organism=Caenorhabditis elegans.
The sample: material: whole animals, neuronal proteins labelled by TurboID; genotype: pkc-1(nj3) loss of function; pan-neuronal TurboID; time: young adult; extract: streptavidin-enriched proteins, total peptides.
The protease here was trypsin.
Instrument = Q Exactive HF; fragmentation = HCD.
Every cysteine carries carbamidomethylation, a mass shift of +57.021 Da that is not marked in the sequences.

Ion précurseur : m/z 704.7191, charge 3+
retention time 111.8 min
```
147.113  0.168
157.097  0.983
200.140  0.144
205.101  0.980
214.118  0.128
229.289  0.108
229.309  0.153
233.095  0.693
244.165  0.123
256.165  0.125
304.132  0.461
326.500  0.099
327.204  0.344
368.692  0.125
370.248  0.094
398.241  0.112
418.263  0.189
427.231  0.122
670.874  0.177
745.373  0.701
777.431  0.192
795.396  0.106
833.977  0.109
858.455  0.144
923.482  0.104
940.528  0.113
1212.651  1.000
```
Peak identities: 147.113 [y1] | 200.140 [int. AK] | 205.101 [a2] | 214.118 [int. AAA] | 233.095 [b2] | 256.165 [int. AAI] | 304.132 [b3] | 327.204 [int. AAAI] | 418.263 [y4] | 670.874 [y13^2] | 745.373 [y7] | 777.431 [y16^2] | 833.977 [y17^2] | 858.455 [y8] | 940.528 [y20^2] | 1212.651 [y12]
Best match: TMAAAIAAAKPSGLLPDDLGTK - fairly high, 90%
Formula: C92H158N24O30S
Calculated mass: 2111.1296 Da
Precursor mass error: +2.8 ppm
Intensity explained: 73%
Backbone bonds with an ion: 10 of 21
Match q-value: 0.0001
Source protein: SH3 domain-containing GRB2-like protein B1 (CELE_F35A5.8, Q20005)
Residues: 289-310
Neutral mass: 2111.135 Da